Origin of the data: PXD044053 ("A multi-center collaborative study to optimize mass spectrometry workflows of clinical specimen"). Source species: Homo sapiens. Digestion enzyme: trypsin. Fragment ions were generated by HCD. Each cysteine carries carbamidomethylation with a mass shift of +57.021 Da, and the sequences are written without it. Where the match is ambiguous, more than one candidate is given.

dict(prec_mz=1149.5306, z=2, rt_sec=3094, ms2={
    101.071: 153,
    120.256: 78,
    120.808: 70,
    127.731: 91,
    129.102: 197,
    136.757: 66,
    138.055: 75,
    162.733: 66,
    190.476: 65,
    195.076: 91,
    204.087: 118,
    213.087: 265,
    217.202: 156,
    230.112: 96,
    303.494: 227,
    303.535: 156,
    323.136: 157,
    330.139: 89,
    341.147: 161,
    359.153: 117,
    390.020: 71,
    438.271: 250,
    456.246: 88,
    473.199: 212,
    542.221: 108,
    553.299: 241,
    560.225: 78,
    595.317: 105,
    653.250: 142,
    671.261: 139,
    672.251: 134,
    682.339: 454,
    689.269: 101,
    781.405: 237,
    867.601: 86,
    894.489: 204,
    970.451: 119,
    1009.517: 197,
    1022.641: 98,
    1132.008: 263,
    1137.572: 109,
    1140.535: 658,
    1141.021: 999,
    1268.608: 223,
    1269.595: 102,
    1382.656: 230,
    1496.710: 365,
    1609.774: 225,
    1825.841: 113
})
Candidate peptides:
* (ac)-TSQNSELNNMQDLVEDYKK | 90%
Mods: acetylation on the N-terminus; Mass error: -0.7 ppm; Intensity explained: 73%; Bond coverage: 14 of 18; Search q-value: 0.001; Taxon: Homo sapiens
Marked peaks:
m/z 1141.021: precursor-NH3²⁺
m/z 1140.535: precursor-H2O²⁺
m/z 682.339: y5
m/z 1496.710: y12
m/z 213.087: b2-H2O
m/z 438.271: y3
m/z 553.299: y4
m/z 781.405: y6
m/z 1382.656: y11
m/z 1609.774: y13
m/z 1268.608: y10
m/z 473.199: b4
m/z 894.489: y7
m/z 129.102: y1-H2O
m/z 1009.517: y8
m/z 341.147: b3-H2O
m/z 101.071: imm Q
m/z 671.261: b6-H2O
m/z 672.251: b6-NH3
m/z 970.451: y16²⁺
m/z 359.153: b3
m/z 1825.841: y15
m/z 1137.572: y9
m/z 542.221: b5-H2O
m/z 689.269: b6
m/z 330.139: int SQN
m/z 456.246: int QDLV
m/z 560.225: b5